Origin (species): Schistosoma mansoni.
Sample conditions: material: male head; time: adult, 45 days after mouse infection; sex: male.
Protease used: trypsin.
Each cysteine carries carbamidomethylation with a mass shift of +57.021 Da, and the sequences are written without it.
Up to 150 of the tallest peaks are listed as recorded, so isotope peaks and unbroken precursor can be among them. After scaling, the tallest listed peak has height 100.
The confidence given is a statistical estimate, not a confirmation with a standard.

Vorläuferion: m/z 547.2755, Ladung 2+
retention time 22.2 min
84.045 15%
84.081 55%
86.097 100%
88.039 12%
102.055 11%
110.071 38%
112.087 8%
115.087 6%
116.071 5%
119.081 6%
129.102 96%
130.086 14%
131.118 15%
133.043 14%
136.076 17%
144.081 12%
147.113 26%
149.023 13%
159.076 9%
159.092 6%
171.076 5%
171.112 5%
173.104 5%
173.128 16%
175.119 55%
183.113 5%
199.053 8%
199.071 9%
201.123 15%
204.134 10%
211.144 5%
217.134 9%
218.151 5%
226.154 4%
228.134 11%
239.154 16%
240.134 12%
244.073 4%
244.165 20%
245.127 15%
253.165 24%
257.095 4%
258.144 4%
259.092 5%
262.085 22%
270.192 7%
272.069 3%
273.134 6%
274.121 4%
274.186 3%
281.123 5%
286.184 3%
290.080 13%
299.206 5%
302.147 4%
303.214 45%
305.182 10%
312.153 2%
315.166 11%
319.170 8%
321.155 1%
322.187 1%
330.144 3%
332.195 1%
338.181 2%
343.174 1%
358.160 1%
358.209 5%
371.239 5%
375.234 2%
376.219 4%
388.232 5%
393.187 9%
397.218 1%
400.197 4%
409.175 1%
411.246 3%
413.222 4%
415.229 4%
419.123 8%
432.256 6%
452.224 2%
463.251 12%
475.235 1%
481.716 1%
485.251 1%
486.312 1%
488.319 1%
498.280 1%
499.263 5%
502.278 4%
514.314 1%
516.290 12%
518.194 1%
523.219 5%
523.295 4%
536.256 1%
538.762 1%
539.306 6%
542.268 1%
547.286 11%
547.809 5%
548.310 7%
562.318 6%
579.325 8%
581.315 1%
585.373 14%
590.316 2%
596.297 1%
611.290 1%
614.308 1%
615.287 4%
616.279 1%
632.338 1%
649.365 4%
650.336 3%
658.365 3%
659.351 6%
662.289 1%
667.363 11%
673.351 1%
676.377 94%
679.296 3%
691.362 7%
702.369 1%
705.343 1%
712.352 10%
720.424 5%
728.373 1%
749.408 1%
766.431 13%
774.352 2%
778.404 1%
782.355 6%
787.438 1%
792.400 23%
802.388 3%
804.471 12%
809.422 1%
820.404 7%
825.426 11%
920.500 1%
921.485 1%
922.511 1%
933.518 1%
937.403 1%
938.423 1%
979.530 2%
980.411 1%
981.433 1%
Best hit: CEKPFLGSR
Est. probability: 99%
Could also be: nothing close
Molecular formula: C47H76N14O14S; Calculated mass: 1092.5386 Da; Mass error: -2.0 ppm; Intensity explained: 36%; Bonds covered: 7 of 8; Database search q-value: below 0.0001; Protein: LIM domain-containing protein (A0A3Q0KRT5); Order taken from the database: G7-S8
Peak annotations: E-H2O immonium (84.05) | K-NH3 immonium (84.08) | L/I immonium (86.10) | E immonium (102.06) | R-NH3 immonium (112.09) | a(1)+ (133.04) | y(1)+ (175.12) | LGS-H2O internal (240.13) | y(2)-NH3+ (245.13) | LGS internal (258.14) | a(2)+ (262.09) | b(2)-H2O+ (272.07) | b(2)+ (290.08) | y(3)-NH3+ (302.15) | y(3)+ (319.17) | PFL internal (358.21) | y(4)-NH3+ (415.23) | y(4)+ (432.26) | p-NH3++ (538.76) | y(5)+ (579.33) | y(6)-H2O+ (658.37) | y(6)-NH3+ (659.35) | y(6)+ (676.38) | y(7)-NH3+ (787.44) | y(7)+ (804.47) | y(8)+ (933.52)
Further peaks fit a co-eluting peptide: LGGVVQQHVR, 2+, precursor 546.82. Ions: b(2)+ (171.11) | b(3)+ (228.13) | y(2)+ (274.19) | y(3)+ (411.25) | y(4)+ (539.31) | y(5)+ (667.36) | y(6)+ (766.43)